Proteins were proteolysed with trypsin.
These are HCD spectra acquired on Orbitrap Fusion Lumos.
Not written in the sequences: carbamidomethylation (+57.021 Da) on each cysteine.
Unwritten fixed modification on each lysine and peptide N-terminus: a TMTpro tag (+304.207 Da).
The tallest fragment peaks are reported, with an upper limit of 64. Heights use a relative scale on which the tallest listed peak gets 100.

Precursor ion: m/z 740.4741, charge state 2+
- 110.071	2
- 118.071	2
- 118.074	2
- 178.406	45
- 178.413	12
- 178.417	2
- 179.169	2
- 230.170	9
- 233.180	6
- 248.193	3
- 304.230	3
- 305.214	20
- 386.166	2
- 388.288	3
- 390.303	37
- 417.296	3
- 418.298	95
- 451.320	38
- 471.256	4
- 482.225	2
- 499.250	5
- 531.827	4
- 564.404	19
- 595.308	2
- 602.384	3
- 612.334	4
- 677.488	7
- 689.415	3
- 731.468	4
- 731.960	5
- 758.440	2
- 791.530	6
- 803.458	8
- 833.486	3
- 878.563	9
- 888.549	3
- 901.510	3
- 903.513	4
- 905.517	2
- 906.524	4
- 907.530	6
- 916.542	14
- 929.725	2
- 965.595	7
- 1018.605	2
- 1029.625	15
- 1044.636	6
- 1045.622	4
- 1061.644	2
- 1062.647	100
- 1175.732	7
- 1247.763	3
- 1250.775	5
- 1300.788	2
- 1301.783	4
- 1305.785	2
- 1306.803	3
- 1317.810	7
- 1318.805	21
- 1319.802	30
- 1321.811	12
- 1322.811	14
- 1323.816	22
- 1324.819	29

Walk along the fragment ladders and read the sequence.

The precursor ion (m/z 740.4741, charge 2+) has a neutral mass of 1478.934 Da.

y series (read from the C-terminus; start 19.018, water plus a proton):
y1 451.320: +432.302 = K(+304.21)
y2 564.404: +113.084 = L/I
y3 677.488: +113.084 = L/I
y4 791.530: +114.042 = N
y5 878.563: +87.033 = S
y6 965.595: +87.032 = S
y7 1062.647: +97.052 = P
Last y ion to MH+: 417.29 = L/I with the terminal +304.21

Here is the b series, read from the N-terminus and starting from a proton (1.007):
b1 418.298: +417.291 = L/I with the terminal +304.21
b3 602.384: +184.086 = tentatively P + S, order unknown
b4 689.415: +87.031 = S
b5 803.458: +114.043 = N
b6 916.542: +113.084 = L/I
b7 1029.625: +113.083 = L/I
From the final b ion to the full peptide (MH+, water subtracted): 432.31 = K(+304.21)

This spectrum was matched to LPSSNLLK, which has a computed mass of 1478.932 Da. These steps cannot tell L from I.

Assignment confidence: 0.99
Fragment matches:
ion	m/z
y(1)+	451.320
y(2)+	564.404
y(3)+	677.488
y(4)+	791.530
y(5)+	878.563
y(6)+	965.595
y(7)+	1062.647
y(7)++	531.827
b(1)+	418.298
b(3)+	602.384
b(4)+	689.415
b(5)+	803.458
b(6)+	916.542
b(7)+	1029.625
y(7)-H2O+	1044.636
y(7)-NH3+	1045.622
a(1)+	390.303
a(6)+	888.549
p-H2O++	731.468
p-NH3++	731.960
int. PSSN	386.166
int. PSSNL	499.250
int. PSSNLL	612.334
whole tag	305.214